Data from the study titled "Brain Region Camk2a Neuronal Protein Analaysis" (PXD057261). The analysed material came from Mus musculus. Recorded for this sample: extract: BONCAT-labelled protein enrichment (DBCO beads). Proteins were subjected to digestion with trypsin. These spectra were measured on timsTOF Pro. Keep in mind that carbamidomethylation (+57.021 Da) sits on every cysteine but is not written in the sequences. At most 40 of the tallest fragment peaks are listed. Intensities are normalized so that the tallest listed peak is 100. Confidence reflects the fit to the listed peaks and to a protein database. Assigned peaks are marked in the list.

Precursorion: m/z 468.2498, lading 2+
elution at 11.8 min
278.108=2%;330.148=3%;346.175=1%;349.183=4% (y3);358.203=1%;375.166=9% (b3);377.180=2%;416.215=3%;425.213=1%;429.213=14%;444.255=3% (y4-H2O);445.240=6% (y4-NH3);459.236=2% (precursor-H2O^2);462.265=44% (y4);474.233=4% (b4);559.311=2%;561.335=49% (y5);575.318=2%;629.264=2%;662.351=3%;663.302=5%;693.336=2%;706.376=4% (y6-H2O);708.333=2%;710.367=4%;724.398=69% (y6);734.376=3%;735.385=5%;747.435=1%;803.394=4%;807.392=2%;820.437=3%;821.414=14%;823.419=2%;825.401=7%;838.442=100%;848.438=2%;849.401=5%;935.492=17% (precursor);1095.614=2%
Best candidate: NPYVLSDK
Conf.: 0.60
Lower-ranked matches: PNYVLSDK [0.15]; other [0.25]
These differ by one swap of neighbours.
Precursor neutral mass: 934.485 Da